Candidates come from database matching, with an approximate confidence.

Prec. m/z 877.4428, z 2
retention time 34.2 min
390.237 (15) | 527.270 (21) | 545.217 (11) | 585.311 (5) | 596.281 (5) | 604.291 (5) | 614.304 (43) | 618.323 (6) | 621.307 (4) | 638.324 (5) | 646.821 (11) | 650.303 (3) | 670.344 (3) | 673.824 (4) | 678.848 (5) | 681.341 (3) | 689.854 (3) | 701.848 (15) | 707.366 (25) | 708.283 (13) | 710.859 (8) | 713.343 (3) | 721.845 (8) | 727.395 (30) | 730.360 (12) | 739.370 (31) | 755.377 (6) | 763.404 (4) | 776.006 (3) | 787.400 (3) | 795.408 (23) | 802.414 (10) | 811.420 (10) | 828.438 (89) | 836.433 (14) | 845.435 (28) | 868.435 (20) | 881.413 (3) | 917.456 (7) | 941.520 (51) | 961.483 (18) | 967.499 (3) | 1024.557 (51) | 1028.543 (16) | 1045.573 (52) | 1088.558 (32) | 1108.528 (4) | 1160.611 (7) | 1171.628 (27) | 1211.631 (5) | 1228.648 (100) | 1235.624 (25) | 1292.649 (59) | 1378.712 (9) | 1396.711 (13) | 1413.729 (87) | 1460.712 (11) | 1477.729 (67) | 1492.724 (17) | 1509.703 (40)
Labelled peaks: 527.270 = y(4); 614.304 = y(5); 618.323 = y(10) 2+; 646.821 = y(11) 2+; 701.848 = y(12)-H2O 2+; 707.366 = y(13)-CH4SO 2+; 710.859 = y(12) 2+; 727.395 = y(6); 730.360 = y(13)-H2O 2+; 739.370 = y(13) 2+; 787.400 = y(14)-NH3 2+; 811.420 = y(7)-NH3; 828.438 = y(7); 868.435 = parent-H2O 2+; 941.520 = y(8); 1024.557 = y(9)-CH4SO; 1088.558 = y(9); 1171.628 = y(10)-CH4SO; 1228.648 = y(11)-CH4SO; 1235.624 = y(10); 1292.649 = y(11); 1413.729 = y(13)-CH4SO; 1460.712 = y(13)-NH3; 1477.729 = y(13)
Best hit: YIGQGFM[+15.9949]ITLSHTNR (high)
Modified residues: oxidation on M7 | Molecular formula: C77H120N22O23S | Calculated mass: 1752.8617 Da | Precursor mass error: +5.3 ppm | Bond coverage: 10 of 14 | Residues the ladder does not order: Y1-I2, H12-R15

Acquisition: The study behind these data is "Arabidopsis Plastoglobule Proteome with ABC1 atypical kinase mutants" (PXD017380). Material from Arabidopsis thaliana was analysed. Sample conditions: strain: Col-0; time: 2.5 weeks growth; medium: soil, 16 hour photoperiod. The proteins had been digested by trypsin. MS used: Q Exactive.